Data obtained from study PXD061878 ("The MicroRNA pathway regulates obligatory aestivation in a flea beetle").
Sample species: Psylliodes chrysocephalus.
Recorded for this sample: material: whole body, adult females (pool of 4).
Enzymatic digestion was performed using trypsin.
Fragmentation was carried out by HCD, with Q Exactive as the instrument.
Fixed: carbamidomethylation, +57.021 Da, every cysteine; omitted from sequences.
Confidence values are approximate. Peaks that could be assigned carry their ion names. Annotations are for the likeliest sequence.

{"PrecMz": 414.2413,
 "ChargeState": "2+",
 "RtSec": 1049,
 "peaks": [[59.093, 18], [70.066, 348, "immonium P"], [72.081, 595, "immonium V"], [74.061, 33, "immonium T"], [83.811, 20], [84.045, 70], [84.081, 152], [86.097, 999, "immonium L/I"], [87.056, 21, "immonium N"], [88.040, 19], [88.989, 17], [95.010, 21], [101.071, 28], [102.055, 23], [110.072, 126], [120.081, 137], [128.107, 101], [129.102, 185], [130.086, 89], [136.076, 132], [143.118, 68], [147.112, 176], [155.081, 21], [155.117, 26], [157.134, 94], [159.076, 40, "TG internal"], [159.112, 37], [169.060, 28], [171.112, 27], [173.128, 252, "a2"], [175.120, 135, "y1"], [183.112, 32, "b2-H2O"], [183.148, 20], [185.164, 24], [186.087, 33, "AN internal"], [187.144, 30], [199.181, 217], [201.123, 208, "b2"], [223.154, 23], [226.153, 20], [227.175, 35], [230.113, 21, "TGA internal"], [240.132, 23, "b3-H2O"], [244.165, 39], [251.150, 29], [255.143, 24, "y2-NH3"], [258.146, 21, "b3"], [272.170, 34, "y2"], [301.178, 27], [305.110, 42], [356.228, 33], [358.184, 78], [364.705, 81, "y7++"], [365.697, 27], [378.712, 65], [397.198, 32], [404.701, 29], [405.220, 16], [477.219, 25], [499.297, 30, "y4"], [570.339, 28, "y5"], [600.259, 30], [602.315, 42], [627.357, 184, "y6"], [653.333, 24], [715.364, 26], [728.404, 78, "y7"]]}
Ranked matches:
#1 VTGANLPR, probability 99%
Mods: none
Matched intensity: 56%
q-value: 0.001
Taxon: Psylliodes chrysocephalus
Precursor neutral mass: 826.468 Da